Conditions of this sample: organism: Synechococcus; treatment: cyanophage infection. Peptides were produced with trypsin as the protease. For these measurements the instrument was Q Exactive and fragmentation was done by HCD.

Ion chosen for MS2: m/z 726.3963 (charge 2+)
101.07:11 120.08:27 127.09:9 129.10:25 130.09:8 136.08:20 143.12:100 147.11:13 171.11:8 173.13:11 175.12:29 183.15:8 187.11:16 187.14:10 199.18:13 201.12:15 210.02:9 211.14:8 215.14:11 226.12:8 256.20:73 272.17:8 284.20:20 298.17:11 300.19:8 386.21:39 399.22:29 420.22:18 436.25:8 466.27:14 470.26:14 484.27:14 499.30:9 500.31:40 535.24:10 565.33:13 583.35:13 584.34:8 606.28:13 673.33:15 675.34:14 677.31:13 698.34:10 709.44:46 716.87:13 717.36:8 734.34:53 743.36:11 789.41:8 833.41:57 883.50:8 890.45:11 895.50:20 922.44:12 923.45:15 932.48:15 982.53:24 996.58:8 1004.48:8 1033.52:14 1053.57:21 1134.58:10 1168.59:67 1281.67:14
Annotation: y(1) at 175.12, y(3) at 386.21, y(4) at 499.30, y(6) at 709.44, y(8) at 895.50, y(9) at 982.53, y(10) at 1053.57, y(11) at 1168.59, y(12) at 1281.67, b(1) at 171.11, b(2) at 284.20, b(3) at 399.22, b(4) at 470.26, b(7) at 743.36, a(1) at 143.12, a(2) at 256.20, int(PI-CO) at 183.15, int(PI) at 211.14
Assignment: (+57.02)-ILDASGEPILPNR (0.85); else something unlisted (0.15)
Modifications: carbamidomethylation on the N-terminus; Formula: C63H106N18O21; Calculated monoisotopic mass: 1450.7780 Da; Cleavages seen: 9 of 12; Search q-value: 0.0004